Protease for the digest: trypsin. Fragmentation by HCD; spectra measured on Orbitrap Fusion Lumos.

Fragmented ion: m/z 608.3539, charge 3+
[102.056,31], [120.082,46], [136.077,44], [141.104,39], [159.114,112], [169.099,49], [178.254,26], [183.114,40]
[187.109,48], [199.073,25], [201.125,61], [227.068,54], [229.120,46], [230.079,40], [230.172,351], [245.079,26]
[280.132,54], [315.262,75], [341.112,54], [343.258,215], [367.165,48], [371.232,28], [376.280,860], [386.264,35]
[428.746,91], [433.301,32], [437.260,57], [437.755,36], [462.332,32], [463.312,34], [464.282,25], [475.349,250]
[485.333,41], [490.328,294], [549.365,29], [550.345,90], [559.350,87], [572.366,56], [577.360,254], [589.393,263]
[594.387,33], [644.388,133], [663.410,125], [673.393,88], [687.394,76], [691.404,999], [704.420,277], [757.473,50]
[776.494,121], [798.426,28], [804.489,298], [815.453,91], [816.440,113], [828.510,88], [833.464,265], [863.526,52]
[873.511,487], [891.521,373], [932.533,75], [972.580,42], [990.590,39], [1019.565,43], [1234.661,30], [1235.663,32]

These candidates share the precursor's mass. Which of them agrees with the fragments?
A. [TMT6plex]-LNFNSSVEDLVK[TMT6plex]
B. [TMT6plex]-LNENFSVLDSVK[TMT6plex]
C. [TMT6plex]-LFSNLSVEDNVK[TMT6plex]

C: [TMT6plex]-LFSNLSVEDNVK[TMT6plex]. Matched b and y ions by option: 3 for A, 3 for B and 15 for C.

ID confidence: very strong, 99%
Fragment matches: {"immonium E": 102.056, "immonium F": 120.082, "SV-CO internal": 159.114, "SV-H2O internal": 169.099, "LS-H2O internal": 183.114, "SV internal": 187.109, "LS internal": 201.125, "ED-H2O internal": 227.068, "VE internal": 229.120, "DN internal": 230.079, "tag ion": 230.172, "ED internal": 245.079, "a1+": 315.262, "b1+": 343.258, "y1+": 376.280, "a2+": 462.332, "y2+": 475.349, "b2+": 490.328, "a3+": 549.365, "b3-H2O+": 559.350, "y3-NH3+": 572.366, "b3+": 577.360, "y3+": 589.393, "a4+": 663.410, "b4-H2O+": 673.393, "y4-NH3+": 687.394, "b4+": 691.404, "y4+": 704.420, "a5+": 776.494, "b5+": 804.489, "y5-H2O+": 815.453, "y5-NH3+": 816.440, "y5+": 833.464, "a6+": 863.526, "b6-H2O+": 873.511, "b6+": 891.521, "y6+": 932.533, "b7-H2O+": 972.580, "b7+": 990.590, "y7+": 1019.565, "b9+": 1234.661, "b9+ M+1": 1235.663}